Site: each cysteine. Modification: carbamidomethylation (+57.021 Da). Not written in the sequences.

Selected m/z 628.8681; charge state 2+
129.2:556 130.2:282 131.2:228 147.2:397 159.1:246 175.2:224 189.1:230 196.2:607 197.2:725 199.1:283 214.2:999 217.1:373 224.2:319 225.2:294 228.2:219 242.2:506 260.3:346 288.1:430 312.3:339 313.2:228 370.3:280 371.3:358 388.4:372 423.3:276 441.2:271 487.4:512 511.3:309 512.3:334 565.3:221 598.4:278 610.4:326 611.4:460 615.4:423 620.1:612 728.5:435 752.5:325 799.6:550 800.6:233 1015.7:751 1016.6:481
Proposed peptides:
- QLSEALQVQLK - 99%
Modifications: none
Mass error: +6.4 ppm
Protein match: Prokaryotic-type class I peptide chain release factors domain-containing protein (Tb10.70.7440, Q38CG3)
Residues: 290-300
Species: Trypanosoma brucei
Precursor neutral mass: 1255.722 Da
Peaks accounted for:
129.2  y_1-H2O+
147.2  y_1+
214.2  a_2+
224.2  b_2-H2O+
242.2  b_2+
260.3  y_2+
312.3  b_3-NH3+
370.3  y_3-H2O+
388.4  y_3+
441.2  b_4-NH3+
487.4  y_4+
511.3  b_5-H2O+
565.3  y_10++
598.4  y_5-NH3+
615.4  y_5+
620.1  parent-H2O++
728.5  y_6+
752.5  b_7-H2O+
799.6  y_7+
800.6  y_7+ iso1
1015.7  y_9+
1016.6  y_9+ iso1

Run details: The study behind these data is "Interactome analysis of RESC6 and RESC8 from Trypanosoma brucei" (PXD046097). The sample under study is from Trypanosoma brucei. Recorded for this sample: strain: procyclic form 29-13; material: mitochondrial extract; extract: streptavidin pulldown of biotinylated proteins; genotype: RESC8-TurboID, RESC14 RNAi. Digest: trypsin. Precursors were fragmented using HCD; instrument: Orbitrap Fusion Lumos. The fragment scans are low resolution (about ±0.5 m/z).